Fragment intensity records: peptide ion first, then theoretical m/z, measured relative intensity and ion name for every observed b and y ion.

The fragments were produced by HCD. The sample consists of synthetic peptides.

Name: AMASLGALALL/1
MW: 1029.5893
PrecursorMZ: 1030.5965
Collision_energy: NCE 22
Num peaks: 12
245.1860 2 y2
361.1540 1 b4
474.2381 4 b5
500.3443 2 y5
531.2595 5 b6
557.3657 6 y6
602.2966 29 b7
670.4498 4 y7
715.3807 49 b8
757.4818 4 y8
786.4178 100 b9
899.5019 77 b10

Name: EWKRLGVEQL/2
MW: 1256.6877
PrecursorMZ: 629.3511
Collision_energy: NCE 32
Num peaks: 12
132.1019 40 y1
260.1605 31 y2
471.7902 12 y8++
499.7745 43 b8++
563.8038 42 b9++
564.8298 35 y9++
713.4093 22 b5
770.4308 19 b6
814.4781 39 y7
869.4992 49 b7
942.5731 63 y8
998.5418 100 b8

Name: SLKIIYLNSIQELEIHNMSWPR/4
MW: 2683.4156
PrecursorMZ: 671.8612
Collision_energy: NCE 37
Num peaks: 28
175.1190 21 y1
201.1234 15 b2
272.1717 36 y2
329.2183 7 b3
442.3024 44 b4
458.2510 16 y3
464.2163 39 y7++
516.8080 8 b9++
520.7584 12 y8++
545.2831 33 y4
555.3865 31 b5
585.2797 5 y9++
641.8217 21 y10++
676.3235 25 y5
706.3430 14 y11++
718.4498 58 b6
748.3807 5 y18+++
770.3723 11 y12++
790.3665 80 y6
831.5339 20 b7
870.4303 6 y14++
927.4254 100 y7
945.5768 7 b8
1032.6088 6 b9
1040.5094 44 y8
1169.5520 31 y9
1282.6361 26 y10
1411.6787 13 y11

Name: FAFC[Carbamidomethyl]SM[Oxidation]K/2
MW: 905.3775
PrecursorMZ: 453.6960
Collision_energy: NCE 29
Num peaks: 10
147.1128 8 y1
219.1128 54 b2
294.1482 10 y2
344.6433 20 y5++
366.1812 3 b3
380.1618 2 y6++
381.1802 28 y3
541.2109 45 y4
688.2793 100 y5
759.3164 51 y6

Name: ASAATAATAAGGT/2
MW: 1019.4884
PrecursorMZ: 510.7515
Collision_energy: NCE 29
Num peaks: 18
120.0655 79 y1
159.0764 100 b2
177.0870 38 y2
230.1135 49 b3
234.1084 10 y3
301.1506 44 b4
305.1456 27 y4
376.1827 20 y5
402.1983 19 b5
473.2354 21 b6
477.2303 30 y6
544.2725 21 b7
548.2675 12 y7
619.3046 5 y8
645.3203 8 b8
716.3574 8 b9
787.3945 4 b10
844.4159 8 b11

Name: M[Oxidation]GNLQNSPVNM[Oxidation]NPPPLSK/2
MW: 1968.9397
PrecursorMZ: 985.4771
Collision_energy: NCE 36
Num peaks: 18
147.1128 3 y1
205.0641 38 b2
234.1448 12 y2
319.1071 34 b3
347.2289 3 y3
432.1911 19 b4
444.2816 21 y4
541.3344 52 y5
560.2497 3 b5
638.3872 100 y6
752.4301 7 y7
761.3246 2 b7
899.4655 2 y8
1013.5084 3 y9
1112.5769 1 y10
1209.6296 5 y11
1296.6616 2 y12
1410.7046 3 y13

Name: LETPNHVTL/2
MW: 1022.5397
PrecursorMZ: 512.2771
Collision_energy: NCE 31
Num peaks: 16
132.1019 12 y1
233.1496 24 y2
243.1339 100 b2
340.6899 11 y6++
344.1816 9 b3
346.6718 2 b6++
391.2138 5 y7++
446.7298 3 b8++
469.2769 15 y4
583.3198 8 y5
680.3726 36 y6
692.3362 4 b6
781.4203 51 y7
791.4046 7 b7
892.4523 12 b8
910.4629 9 y8

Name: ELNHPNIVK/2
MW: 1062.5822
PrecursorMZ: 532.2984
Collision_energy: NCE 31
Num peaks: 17
147.1128 65 y1
243.1339 12 b2
246.1812 26 y2
354.2136 9 y6++
357.1768 6 b3
359.2653 4 y3
409.7114 5 b7++
411.2350 20 y7++
467.7771 6 y8++
473.3082 6 y4
494.2358 19 b4
570.3610 100 y5
705.3315 22 b6
707.4199 25 y6
818.4155 55 b7
821.4628 34 y7
917.4839 22 b8